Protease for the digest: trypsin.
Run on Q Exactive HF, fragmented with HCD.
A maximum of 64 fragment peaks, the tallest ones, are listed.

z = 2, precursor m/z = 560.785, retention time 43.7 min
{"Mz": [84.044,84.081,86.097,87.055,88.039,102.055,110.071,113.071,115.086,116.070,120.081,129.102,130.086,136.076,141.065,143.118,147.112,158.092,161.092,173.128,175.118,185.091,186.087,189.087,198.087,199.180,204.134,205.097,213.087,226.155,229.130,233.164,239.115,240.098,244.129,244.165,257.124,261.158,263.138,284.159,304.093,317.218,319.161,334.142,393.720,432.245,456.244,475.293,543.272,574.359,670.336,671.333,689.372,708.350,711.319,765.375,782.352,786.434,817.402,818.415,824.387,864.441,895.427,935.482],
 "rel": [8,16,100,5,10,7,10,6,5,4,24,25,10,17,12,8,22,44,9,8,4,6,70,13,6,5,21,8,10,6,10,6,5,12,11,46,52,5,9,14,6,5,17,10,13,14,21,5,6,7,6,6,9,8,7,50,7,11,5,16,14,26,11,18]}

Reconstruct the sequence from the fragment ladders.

The uncharged mass of the precursor at m/z 560.785 (2+) is 1119.555 Da.

From the C-terminus, the y series, with water plus one proton (19.018) as its origin:
y1 147.112: +128.094 = K
y2 204.134: +57.022 = G
y3 319.161: +115.027 = D
y4 432.245: +113.084 = L/I
y6 708.350: +276.105 = maybe E + F; order not shown
y7 765.375: +57.025 = G
y8 864.441: +99.066 = V
y9 935.482: +71.041 = A
Subtract the last y ion from the whole peptide (MH+): 185.08 = maybe A + N, or G + Q; order not shown

b series, read from the N-terminus, starting from a proton (1.007):
b2 186.087: +185.080 = maybe A + N, or G + Q; order not shown
b3 257.124: +71.037 = A

What the steps support is [gap 185.080]AVG[gap 276.105]LDGK; they leave the rest open. I and L are not distinguished.

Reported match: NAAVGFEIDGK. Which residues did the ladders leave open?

NA weighs 185.080, for the gap of 185.080.
FE weighs 276.111, for the gap of 276.105.
The peptide's calculated mass is 1119.556 Da.

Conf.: high, 99%
Fragment annotation:
imm E-H2O 84.04
imm K-NH3 84.08
imm L/I 86.10
a1 87.06
imm D 88.04
imm E 102.06
imm F 120.08
y1-H2O 129.10
y1-NH3 130.09
y1 147.11
a2 158.09
b2 186.09
y2 204.13
int. GF 205.10
a3 229.13
b3-H2O 239.12
b3-NH3 240.10
b3 257.12
y3 319.16
y4 432.25
y5-H2O 543.27
y6 708.35
y7 765.38
y8 864.44
y9 935.48